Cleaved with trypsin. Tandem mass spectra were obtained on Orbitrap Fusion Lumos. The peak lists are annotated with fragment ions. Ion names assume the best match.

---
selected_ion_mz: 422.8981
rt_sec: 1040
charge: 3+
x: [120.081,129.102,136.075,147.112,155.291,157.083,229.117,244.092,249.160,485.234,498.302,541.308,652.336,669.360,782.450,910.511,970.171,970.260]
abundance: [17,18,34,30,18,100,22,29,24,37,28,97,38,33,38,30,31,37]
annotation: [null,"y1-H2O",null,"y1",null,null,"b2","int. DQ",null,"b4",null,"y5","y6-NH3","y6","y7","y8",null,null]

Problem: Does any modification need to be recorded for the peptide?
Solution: No modifications to list.

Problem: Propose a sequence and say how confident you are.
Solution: IDQQIQSLGHK (confidence 0.99)

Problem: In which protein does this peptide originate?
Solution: Uncharacterized protein (SS50377_18336, V6LMT2), residues 34 to 44; number of other genes with the same peptide: 1.

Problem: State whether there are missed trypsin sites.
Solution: Zero.

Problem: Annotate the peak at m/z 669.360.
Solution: Assignment for m/z 669.360: y6, i.e. the last 6 residues (QSLGHK), charge 1+.

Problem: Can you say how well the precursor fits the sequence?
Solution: The deviation from the calculated m/z of 422.8982 is -0.3 ppm.